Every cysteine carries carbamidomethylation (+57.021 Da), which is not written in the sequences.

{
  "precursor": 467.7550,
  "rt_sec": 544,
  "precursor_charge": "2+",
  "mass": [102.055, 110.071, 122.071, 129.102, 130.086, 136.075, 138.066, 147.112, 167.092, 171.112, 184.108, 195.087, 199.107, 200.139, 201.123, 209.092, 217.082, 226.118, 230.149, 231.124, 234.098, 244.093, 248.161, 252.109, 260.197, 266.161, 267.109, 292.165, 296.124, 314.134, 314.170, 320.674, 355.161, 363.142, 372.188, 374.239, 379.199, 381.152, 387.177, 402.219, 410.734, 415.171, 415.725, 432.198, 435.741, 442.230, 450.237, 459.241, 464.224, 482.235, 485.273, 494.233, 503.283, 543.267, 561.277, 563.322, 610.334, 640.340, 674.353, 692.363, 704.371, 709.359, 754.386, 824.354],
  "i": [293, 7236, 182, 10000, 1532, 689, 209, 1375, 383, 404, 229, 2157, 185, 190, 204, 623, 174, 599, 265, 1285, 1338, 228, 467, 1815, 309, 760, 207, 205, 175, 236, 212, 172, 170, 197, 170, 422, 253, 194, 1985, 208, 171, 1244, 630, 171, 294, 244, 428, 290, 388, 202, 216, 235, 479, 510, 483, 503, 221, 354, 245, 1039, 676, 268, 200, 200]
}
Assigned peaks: 147.112: y1; 248.161: y2; 379.199: y3; 450.237: y4; 563.322: y5; 692.363: y6; 410.734: y7^2; 372.188: b3; 485.273: b4; 129.102: y1-18; 130.086: y1-17; 230.149: y2-18; 674.353: y6-18; 402.219: y7-17^2; 226.118: b2-17; 355.161: b3-17; 459.241: parent-17^2; 102.055: imm(E)
Shortlist:
* NKELAMTK	confident
Modified residues: none; Error: +0.1 ppm; Share of listed intensity explained: 38%; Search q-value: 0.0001; Taxon: Homo sapiens

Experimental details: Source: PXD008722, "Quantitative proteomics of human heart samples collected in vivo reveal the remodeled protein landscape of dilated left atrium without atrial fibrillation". The material is from Homo sapiens. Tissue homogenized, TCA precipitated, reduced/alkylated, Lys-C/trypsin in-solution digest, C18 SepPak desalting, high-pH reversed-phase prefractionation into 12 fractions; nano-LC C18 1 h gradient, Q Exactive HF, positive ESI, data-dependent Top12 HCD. Conditions of this sample: material: right atrium biopsy; clinical group: mitral valve regurgitation; fraction: 3. Enzyme: trypsin. Ions fragmented via HCD.